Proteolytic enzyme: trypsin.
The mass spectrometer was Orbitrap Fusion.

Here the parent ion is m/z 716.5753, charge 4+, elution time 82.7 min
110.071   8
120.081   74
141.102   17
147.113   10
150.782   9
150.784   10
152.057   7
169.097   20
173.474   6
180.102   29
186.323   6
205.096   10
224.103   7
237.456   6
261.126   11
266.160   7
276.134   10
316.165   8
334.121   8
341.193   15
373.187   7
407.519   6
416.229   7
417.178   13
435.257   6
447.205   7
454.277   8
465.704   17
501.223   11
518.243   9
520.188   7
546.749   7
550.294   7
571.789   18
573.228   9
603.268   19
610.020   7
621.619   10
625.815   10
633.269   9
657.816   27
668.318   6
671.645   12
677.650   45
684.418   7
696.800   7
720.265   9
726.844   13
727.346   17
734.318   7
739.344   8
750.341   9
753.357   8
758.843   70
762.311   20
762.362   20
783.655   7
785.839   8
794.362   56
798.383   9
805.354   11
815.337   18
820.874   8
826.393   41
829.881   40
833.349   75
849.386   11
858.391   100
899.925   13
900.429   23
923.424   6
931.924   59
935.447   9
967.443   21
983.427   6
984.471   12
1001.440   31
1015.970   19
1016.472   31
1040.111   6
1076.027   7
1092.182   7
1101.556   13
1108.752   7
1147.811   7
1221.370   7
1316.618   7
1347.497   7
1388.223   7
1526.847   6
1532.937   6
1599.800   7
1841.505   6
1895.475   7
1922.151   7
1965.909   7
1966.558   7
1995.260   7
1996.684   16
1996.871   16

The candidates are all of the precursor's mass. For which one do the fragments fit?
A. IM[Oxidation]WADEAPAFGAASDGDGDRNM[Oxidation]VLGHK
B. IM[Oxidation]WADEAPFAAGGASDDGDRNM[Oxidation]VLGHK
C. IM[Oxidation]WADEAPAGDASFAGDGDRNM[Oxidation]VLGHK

Answer: A
The b and y ions that match come to 21 for A, 15 for B and 17 for C.

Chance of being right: 99%
Annotation: 147.113 (y1), 341.193 (y3), 454.277 (y4), 571.789 (y10++), 657.816 (y12++), 758.843 (y14++), 794.362 (y15++), 829.881 (y16++), 858.391 (y17++), 931.924 (y18++), 621.619 (y18+++), 967.443 (y19++), 1015.970 (y20++), 677.650 (y20+++), 261.126 (b2), 447.205 (b3), 518.243 (b4), 633.269 (b5), 762.311 (b6), 833.349 (b7), 1001.440 (b9), 266.160 (y2-H2O), 625.815 (y12-CH4SO++), 726.844 (y14-CH4SO++), 762.362 (y15-CH4SO++), 820.874 (y16-H2O++), 826.393 (y17-CH4SO++), 849.386 (y17-H2O++), 899.925 (y18-CH4SO++), 935.447 (y19-CH4SO++), 815.337 (b7-H2O), 983.427 (b9-H2O), 734.318 (a6), 805.354 (a7), 141.102 (int AP-CO), 169.097 (int AP), 205.096 (int FG), 276.134 (int AFG), 316.165 (int PAF), 334.121 (int M[Oxidation]W), 373.187 (int PAFG), 520.188 (int M[Oxidation]WAD), 110.071 (imm(H)), 120.081 (imm(F)), 727.346 (y14-CH4SO++ 13C), 900.429 (y18-CH4SO++ 13C), 1016.472 (y20++ 13C)